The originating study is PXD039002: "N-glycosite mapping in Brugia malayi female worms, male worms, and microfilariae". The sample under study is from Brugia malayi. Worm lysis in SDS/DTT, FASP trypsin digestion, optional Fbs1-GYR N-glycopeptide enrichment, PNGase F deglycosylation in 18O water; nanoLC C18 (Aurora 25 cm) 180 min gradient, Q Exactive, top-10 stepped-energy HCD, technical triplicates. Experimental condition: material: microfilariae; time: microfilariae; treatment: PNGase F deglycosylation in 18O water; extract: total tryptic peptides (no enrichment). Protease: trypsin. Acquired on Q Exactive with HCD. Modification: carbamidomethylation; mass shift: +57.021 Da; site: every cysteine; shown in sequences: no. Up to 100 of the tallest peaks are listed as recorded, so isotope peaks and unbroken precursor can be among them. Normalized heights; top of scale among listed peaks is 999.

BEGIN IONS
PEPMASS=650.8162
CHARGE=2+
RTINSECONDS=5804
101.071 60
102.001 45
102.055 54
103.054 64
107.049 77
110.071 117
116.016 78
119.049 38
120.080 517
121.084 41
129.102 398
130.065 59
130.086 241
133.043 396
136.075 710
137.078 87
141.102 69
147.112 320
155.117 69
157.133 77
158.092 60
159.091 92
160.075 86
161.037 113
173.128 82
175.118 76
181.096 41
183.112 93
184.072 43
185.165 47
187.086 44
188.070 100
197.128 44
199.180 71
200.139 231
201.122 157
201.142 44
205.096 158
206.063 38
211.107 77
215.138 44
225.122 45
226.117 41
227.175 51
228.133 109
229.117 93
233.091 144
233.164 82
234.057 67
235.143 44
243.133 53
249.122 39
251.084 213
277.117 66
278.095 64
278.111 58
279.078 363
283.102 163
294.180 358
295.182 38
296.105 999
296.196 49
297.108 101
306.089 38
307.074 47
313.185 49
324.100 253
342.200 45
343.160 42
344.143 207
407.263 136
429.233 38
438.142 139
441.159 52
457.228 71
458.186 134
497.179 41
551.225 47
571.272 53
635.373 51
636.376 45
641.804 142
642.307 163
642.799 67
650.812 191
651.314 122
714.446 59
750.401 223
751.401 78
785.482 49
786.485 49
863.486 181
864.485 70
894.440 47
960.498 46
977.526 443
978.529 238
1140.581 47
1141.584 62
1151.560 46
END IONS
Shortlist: {"CYNLDDILFK": 0.99}
Modifications: only the fixed ones
Calculated mass: 1299.6169 Da
Bond coverage: 8 of 9
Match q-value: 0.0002
Neutral mass: 1299.618 Da
Order taken from the database: D6-I7
Peak annotations: 120.080 -> imm. F; 121.084 -> imm. F 13C; 129.102 -> y1-H2O; 130.086 -> y1-NH3; 133.043 -> a1; 136.075 -> imm. Y; 137.078 -> imm. Y 13C; 147.112 -> y1; 199.180 -> int(IL-CO); 200.139 -> int(NL-CO); 201.122 -> int(LD-CO); 201.142 -> int(NL-CO) 13C; 227.175 -> int(IL); 228.133 -> int(NL); 229.117 -> int(LD); 278.111 -> int(YN); 294.180 -> y2; 295.182 -> y2 13C; 296.105 -> a2; 297.108 -> a2 13C; 306.089 -> b2-H2O; 324.100 -> b2; 342.200 -> int(DIL); 343.160 -> int(NLD); 344.143 -> int(LDD); 407.263 -> y3; 438.142 -> b3; 457.228 -> int(LDDI); 458.186 -> int(NLDD); 551.225 -> b4; 635.373 -> y5; 641.804 -> prec-H2O++; 642.307 -> prec-H2O++ 13C; 650.812 -> prec++; 651.314 -> prec++ 13C; 750.401 -> y6; 751.401 -> y6 13C; 863.486 -> y7; 864.485 -> y7 13C; 960.498 -> y8-NH3; 977.526 -> y8; 978.529 -> y8 13C; 1140.581 -> y9; 1141.584 -> y9 13C